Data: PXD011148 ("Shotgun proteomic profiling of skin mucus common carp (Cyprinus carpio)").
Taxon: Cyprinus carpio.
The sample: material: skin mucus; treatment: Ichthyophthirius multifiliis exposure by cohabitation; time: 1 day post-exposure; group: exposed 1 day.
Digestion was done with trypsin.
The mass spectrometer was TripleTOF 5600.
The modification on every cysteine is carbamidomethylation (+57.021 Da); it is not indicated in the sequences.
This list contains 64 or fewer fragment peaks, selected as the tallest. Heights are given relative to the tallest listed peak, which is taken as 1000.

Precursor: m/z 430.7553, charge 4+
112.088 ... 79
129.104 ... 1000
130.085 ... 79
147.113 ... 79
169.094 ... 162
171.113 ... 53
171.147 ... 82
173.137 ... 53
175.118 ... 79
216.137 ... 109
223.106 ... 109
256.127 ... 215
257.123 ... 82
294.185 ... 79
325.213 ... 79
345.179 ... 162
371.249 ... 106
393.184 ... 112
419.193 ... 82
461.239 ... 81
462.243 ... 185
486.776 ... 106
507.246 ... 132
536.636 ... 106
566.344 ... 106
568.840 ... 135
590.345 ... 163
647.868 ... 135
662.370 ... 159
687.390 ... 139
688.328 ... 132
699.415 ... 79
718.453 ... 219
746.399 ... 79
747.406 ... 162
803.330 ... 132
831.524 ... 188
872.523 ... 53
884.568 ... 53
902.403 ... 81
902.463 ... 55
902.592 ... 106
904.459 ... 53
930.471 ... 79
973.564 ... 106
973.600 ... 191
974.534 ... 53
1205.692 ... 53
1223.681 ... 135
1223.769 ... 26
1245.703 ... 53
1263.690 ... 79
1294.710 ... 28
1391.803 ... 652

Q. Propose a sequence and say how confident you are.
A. LSKPASYAAIKESVKK, confident

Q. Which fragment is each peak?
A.
y1+: 147.11
y5+: 590.35
y6+: 718.45
y7+: 831.52
y9+: 973.60
y10++: 568.84
y11+: 1223.68
y12++: 647.87
y13+: 1391.80
b7+: 747.41
y1-H2O+: 129.10
y1-NH3+: 130.09
y8-H2O+: 884.57
y11-H2O+: 1205.69
y13-H2O++: 687.39
PAS internal: 256.13
KES internal: 345.18
PASY internal: 419.19

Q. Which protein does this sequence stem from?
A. Glyceraldehyde-3-phosphate dehydrogenase (gapdhs, A0A8C1M2M0), residues 249 to 264.

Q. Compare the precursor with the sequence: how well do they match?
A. Referenced to the computed m/z of 430.7555, the error is -0.6 ppm.